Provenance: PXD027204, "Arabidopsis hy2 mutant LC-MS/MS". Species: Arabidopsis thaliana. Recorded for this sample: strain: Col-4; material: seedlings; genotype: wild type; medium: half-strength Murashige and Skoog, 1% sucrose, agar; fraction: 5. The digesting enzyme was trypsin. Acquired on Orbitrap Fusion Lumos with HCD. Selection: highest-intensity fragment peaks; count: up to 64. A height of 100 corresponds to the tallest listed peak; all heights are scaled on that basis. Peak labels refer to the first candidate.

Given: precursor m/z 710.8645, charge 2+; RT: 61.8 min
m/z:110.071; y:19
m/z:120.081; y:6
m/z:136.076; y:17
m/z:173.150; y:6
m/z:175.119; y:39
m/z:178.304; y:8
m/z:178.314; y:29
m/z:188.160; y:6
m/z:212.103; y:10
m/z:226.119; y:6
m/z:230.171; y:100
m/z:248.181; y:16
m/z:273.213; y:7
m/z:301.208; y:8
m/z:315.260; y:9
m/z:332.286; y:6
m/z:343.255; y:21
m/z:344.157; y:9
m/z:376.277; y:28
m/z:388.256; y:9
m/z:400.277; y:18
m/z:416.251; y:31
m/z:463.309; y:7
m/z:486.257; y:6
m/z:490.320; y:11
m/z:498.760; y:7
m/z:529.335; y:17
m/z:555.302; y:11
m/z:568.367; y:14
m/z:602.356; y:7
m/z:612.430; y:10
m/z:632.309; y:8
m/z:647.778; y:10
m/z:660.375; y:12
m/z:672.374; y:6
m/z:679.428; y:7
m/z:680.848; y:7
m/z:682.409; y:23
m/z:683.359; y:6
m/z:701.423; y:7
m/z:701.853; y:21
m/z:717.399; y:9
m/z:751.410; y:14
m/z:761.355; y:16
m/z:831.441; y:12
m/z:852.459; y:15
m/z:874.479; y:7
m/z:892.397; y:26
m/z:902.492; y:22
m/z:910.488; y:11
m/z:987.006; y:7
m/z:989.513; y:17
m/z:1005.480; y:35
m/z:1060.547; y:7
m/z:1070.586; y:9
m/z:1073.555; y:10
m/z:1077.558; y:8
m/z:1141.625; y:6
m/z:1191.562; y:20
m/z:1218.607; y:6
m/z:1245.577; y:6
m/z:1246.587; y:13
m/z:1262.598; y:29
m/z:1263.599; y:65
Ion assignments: tag ion (230.17), y1 (175.12), y10 (1005.48), b1 (416.25), y9 (892.40), parent-H2O^2 (701.85), b2 (529.34), b7 (989.51), y8 (761.36), b3 (660.38), b5 (831.44), y3-NH3 (344.16), a1 (388.26), b4 (717.40), b8 (1060.55)
Best match: (tmt)-WLMGNASAGER, probability 99%
Mods: a TMT 6/10/11-plex tag on the N-terminus; Molecular formula: C58[13C]4H98N17[15N]O18S; Share of listed intensity explained: 37%; Backbone bonds with an ion: 8 of 10; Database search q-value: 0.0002; Precursor neutral mass: 1419.714 Da; Residues the ladder does not order: A6-S7, G9-E10